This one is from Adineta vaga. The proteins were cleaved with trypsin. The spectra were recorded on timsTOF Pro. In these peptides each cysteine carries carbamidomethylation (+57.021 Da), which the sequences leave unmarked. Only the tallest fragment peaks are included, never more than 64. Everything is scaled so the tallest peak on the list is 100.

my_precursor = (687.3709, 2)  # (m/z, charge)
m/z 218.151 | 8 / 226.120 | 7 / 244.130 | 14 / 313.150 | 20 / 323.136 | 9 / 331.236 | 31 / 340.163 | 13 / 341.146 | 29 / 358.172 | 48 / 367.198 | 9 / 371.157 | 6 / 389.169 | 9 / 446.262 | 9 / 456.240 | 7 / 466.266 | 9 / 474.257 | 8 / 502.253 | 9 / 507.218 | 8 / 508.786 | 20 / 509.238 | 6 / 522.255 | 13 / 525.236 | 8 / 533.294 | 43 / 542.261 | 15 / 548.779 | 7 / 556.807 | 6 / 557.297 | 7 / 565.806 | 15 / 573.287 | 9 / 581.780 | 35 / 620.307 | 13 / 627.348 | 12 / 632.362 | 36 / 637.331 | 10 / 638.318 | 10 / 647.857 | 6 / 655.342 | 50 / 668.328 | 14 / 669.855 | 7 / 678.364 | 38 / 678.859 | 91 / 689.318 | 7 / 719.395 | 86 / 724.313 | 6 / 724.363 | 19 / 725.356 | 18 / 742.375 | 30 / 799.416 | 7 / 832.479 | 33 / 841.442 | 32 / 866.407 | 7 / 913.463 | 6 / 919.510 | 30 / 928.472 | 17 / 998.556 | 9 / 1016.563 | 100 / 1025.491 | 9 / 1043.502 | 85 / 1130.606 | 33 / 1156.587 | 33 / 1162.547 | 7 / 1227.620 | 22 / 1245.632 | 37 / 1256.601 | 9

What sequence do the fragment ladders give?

Precursor (2+) at m/z 687.3709: neutral mass 1372.727 Da.

y ions: C-terminus first, starting mass water plus a proton (19.018):
y2 218.151: +199.133 = a gap that may be A + K (this step gives no order)
y3 331.236: +113.085 = L/I
y4 446.262: +115.026 = D
y5 533.294: +87.032 = S
y6 632.362: +99.068 = V
y7 719.395: +87.033 = S
y8 832.479: +113.084 = L/I
y9 919.510: +87.031 = S
y10 1016.563: +97.053 = P
y11 1130.606: +114.043 = N
y12 1245.632: +115.026 = D
From the final y ion to the whole peptide (MH+): 128.10 = K

For the b series, read from the N-terminus and start from a proton (1.007):
b2 244.130: +243.123 = a gap that may be D + K, or R + S (this step gives no order)
b3 358.172: +114.042 = N
b5 542.261: +184.089 = a gap that may be P + S (this step gives no order)
b6 655.342: +113.081 = L/I
b7 742.375: +87.033 = S
b8 841.442: +99.067 = V
b9 928.472: +87.030 = S
b10 1043.502: +115.030 = D
b11 1156.587: +113.085 = L/I
b12 1227.620: +71.033 = A
From the last b ion to the whole peptide (MH+ - H2O): 128.10 = K

The peptide matched here is KDNPSLSVSDIAK; its mass is calculated as 1372.720 Da. Note that the steps do not separate L from I.

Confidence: 99%
Fragment annotation: 1016.563: y10 | 678.859: precursor-NH3²⁺ | 719.395: y7 | 1043.502: b10 | 655.342: b6 | 358.172: b3 | 533.294: y5 | 678.364: precursor-H2O²⁺ | 1245.632: y12 | 632.362: y6 | 1130.606: y11 | 1156.587: b11 | 832.479: y8 | 841.442: b8 | 331.236: y3 | 742.375: b7 | 919.510: y9 | 341.146: b3-NH3 | 1227.620: b12 | 508.786: y10²⁺ | 724.363: b7-H2O | 928.472: b9 | 565.806: y11²⁺ | 542.261: b5 | 244.130: b2 | 340.163: b3-H2O | 522.255: b10²⁺ | 627.348: a6 | 638.318: b6-NH3 | 637.331: b6-H2O | 446.262: y4 | 389.169: internal-SVSD | 998.556: y10-H2O | 1025.491: b10-H2O | 525.236: b5-NH3 | 218.151: y2 | 557.297: y11-NH3²⁺ | 226.120: b2-H2O | 556.807: y11-H2O²⁺